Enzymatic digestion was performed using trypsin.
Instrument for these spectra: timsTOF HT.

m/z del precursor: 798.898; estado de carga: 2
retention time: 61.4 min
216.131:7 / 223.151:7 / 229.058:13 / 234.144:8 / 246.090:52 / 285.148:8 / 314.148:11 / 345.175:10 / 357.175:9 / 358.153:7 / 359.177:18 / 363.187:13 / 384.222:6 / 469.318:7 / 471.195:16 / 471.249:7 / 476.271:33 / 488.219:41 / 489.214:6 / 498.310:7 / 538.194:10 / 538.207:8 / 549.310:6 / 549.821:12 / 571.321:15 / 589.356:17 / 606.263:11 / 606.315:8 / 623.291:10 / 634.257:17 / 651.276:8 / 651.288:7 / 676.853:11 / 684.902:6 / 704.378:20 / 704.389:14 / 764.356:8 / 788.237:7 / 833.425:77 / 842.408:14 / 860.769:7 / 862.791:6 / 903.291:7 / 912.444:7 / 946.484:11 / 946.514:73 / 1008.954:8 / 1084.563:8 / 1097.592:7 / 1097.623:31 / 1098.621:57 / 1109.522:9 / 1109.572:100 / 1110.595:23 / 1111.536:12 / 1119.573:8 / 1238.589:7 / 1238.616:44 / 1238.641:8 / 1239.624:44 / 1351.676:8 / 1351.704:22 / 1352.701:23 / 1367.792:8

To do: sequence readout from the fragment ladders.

The precursor at m/z 798.898 with charge 2+ has a neutral mass of 1595.781 Da.

y ions: C-terminus first, starting mass water plus a proton (19.018):
y2 234.144: +215.126 = a gap, perhaps K + S
y3 363.187: +129.043 = E
y4 476.271: +113.084 = L/I
y5 589.356: +113.085 = L/I
y6 704.378: +115.022 = D
y7 833.425: +129.047 = E
y8 946.514: +113.089 = L/I
y9 1109.572: +163.058 = Y
y10 1238.616: +129.044 = E
y11 1351.704: +113.088 = L/I
Going from the last y ion to the whole peptide (MH+): 245.08 = a gap, perhaps M + N

We read the b series from the N-terminus, starting from a proton (1.007):
b2 246.090: +245.083 = a gap, perhaps M + N
b3 359.177: +113.087 = L/I
b4 488.219: +129.042 = E
b5 651.276: +163.057 = Y
b6 764.356: +113.080 = L/I

What the steps support is {245.083}LEYLEDLLE{215.126}; they leave the rest open. L stands for leucine or isoleucine, which have the same mass.

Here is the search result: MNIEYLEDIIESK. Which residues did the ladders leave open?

Gap 245.083 -> MN (245.083)
Gap 215.126 -> SK (215.127)
Total: 1595.775 Da calculated, 1595.781 Da from the precursor.

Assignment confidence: high
Assignments:
ion	m/z
y2+ +SK	234.144
y3+ +E	363.187
y4+ +I	476.271
y5+ +I	589.356
y6+ +D	704.378
y7+ +E	833.425
y8+ +L	946.514
y9+ +Y	1109.572
y10+ +E	1238.616
y11+ +I	1351.704
b2+ +MN	246.090
b3+ +I	359.177
b4+ +E	488.219
b5+ +Y	651.276
b6+ +L	764.356
y2-H2O+	216.131
y3-H2O+	345.175
b4-NH3+	471.195
b5-NH3+	634.257
internal NIE	357.175
internal LEDI	471.249
y10+ isotope	1239.624
y11+ isotope	1352.701